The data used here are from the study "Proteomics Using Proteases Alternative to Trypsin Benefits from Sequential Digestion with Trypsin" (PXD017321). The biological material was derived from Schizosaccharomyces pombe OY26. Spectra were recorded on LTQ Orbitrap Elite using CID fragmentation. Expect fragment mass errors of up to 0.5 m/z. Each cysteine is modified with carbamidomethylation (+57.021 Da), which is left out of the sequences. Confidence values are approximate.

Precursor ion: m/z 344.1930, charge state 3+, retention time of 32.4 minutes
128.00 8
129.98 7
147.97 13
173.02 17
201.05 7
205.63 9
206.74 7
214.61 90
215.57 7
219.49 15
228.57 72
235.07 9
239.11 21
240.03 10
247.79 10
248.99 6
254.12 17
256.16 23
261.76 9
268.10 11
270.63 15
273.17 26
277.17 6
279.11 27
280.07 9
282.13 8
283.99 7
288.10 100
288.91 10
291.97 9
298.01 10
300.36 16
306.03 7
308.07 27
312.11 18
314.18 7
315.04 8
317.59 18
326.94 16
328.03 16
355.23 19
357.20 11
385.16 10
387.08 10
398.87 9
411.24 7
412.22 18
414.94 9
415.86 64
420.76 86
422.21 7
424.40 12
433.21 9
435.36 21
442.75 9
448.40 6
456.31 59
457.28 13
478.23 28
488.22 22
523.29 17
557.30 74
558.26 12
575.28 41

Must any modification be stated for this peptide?
No reportable modification.

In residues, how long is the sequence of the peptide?
9 residues long.

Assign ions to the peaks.
147.97 [y1 +E] | 235.07 [y2 +S] | 478.23 [y4 +SR] | 575.28 [y5 +P] | 288.10 [y5²⁺] | 256.16 [b2 +VR] | 355.23 [b3 +V] | 456.31 [b4 +T] | 228.57 [b4²⁺] | 277.17 [b5²⁺ +P] | 398.87 [b7²⁺ +SR] | 129.98 [y1-H2O] | 239.11 [b2-NH3] | 457.28 [b4 iso1]

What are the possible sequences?
VRVTPSRSE - 99%